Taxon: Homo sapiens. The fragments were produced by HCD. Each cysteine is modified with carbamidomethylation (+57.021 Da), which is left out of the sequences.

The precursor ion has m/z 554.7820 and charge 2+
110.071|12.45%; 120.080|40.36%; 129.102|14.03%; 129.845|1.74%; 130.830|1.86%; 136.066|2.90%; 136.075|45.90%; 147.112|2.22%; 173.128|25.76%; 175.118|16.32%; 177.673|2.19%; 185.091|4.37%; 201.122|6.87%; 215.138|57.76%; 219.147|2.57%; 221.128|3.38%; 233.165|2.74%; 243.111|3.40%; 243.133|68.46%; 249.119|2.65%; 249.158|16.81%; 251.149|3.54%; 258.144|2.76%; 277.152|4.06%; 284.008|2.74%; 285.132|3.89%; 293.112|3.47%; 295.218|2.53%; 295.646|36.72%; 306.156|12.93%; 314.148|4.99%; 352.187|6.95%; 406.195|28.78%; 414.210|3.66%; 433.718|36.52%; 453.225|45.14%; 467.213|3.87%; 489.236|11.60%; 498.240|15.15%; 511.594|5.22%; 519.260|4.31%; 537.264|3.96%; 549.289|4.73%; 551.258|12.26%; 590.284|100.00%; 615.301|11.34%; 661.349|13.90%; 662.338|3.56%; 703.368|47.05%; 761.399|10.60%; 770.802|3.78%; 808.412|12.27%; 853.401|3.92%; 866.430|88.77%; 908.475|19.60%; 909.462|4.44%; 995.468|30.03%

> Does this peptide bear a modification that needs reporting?
Nope.

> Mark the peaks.
590.28 is y4; 866.43 is y6; 243.13 is b2; 215.14 is a2; 703.37 is y5; 136.08 is imm(Y); 453.23 is y3; 120.08 is imm(F); 295.65 is y4++; 433.72 is y6++; 995.47 is y7; 406.20 is b3; 249.16 is internal-YL-CO; 175.12 is y1; 498.24 is y7++; 306.16 is y2; 110.07 is imm(H); 489.24 is y7-H2O++; 352.19 is y5++; 277.15 is internal-YL; 285.13 is internal-HF; 414.21 is internal-YLH; 251.15 is internal-LH; 293.11 is internal-EY

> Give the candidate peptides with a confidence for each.
#1 LEYLHFMR, probability 99%

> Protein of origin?
Serine/threonine-protein kinase 3 (STK3, Q13188), residues 134 to 141 (shared; other genes: 1).

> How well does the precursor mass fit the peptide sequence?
-3.7 ppm, based on a calculated m/z of 554.7840.

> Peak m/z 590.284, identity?
The peak at m/z 590.284 is assigned to y4, which represents the last 4 residues (HFMR), charge 1+.

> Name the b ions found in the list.
b2 and b3.